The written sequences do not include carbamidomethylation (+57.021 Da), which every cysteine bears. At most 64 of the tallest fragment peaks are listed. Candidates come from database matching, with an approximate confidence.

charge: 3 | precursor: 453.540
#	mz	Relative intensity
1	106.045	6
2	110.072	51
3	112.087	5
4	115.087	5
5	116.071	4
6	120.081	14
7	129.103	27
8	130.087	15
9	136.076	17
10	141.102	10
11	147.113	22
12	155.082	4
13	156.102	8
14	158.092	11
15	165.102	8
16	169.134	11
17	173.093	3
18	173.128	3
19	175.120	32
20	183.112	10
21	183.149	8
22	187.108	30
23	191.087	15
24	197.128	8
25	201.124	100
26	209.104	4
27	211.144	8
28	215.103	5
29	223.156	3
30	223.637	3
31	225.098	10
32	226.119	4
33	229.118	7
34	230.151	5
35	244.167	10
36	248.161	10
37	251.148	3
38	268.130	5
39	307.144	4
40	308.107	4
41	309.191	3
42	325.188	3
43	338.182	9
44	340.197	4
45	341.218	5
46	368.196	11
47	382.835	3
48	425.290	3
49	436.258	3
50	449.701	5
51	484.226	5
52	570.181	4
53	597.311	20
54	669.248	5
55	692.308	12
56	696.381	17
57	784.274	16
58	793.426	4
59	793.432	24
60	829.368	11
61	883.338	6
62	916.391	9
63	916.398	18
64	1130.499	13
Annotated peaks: y1 +K at 147.11, y2 +T at 248.16, y6 at 692.31, y7 +H at 829.37, y8 +S at 916.40, y10 +DV at 1130.50, b2 +DI at 229.12, y1-H2O at 129.10, y1-NH3 at 130.09, y2-H2O at 230.15, y2-NH3++ at 116.07, y8-H2O++ at 449.70, a2 at 201.12, immonium H at 110.07
Best hit: DIDVSHDDDVTK
Assignment confidence: secure
Modifications: none | Monoisotopic mass: 1357.5998 Da | Organism: Streptomyces rimosus | Precursor neutral mass: 1357.598 Da | Stretches of unproven order: D1-I2, D3-V4, D7-V10

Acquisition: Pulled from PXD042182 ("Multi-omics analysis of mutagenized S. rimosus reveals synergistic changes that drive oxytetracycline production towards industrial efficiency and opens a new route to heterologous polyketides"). Sample organism: Streptomyces rimosus subsp. rimosus. Sample conditions: material: cells. The sample was digested using trypsin. Source instrument: Q Exactive HF. Note that fragments of known charge are reported as if singly charged.